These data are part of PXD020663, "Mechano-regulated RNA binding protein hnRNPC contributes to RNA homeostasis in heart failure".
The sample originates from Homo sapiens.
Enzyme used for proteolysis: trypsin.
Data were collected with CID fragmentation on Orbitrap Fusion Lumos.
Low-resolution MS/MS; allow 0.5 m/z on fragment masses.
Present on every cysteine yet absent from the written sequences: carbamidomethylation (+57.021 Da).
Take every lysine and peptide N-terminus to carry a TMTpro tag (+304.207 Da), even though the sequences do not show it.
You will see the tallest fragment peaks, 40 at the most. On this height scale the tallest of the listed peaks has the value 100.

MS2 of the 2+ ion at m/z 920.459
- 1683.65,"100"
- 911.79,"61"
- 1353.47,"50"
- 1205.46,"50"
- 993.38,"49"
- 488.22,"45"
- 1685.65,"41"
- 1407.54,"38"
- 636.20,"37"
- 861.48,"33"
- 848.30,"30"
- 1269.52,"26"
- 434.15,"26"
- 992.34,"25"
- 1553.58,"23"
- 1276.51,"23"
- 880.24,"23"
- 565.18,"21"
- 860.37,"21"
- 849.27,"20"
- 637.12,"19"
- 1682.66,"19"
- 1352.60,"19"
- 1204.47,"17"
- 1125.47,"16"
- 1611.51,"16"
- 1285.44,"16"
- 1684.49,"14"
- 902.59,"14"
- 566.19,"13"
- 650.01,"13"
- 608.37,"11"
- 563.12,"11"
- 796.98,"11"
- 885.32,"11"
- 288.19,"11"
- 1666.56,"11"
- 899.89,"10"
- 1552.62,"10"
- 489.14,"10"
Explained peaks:
y2 288.19
y4 488.22
y8 992.34
y10 1204.47
b1 434.15
b2 565.18
b3 636.20
b5 848.30
b9 1352.60
b11 1552.62
a3 608.37
p-18^2 911.79
y4 13C 489.14
b3 13C 637.12
b5 13C 849.27
Interpretation: EMAPDFELDAELR
ID confidence: 99%
Competing matches: none
Mods: only the fixed ones
Elemental formula: C74[13C]7H127N17[15N]2O27S
Calculated monoisotopic mass: 1838.9045 Da
Matched intensity: 36%
Bond coverage: 6 of 12
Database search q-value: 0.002
From protein: Titin (TTN, Q8WZ42)
Location: 21698-21710
Taxon: Homo sapiens
Order not shown by the fragments: P4-D5, F6-D9, A10-E11, L12-R13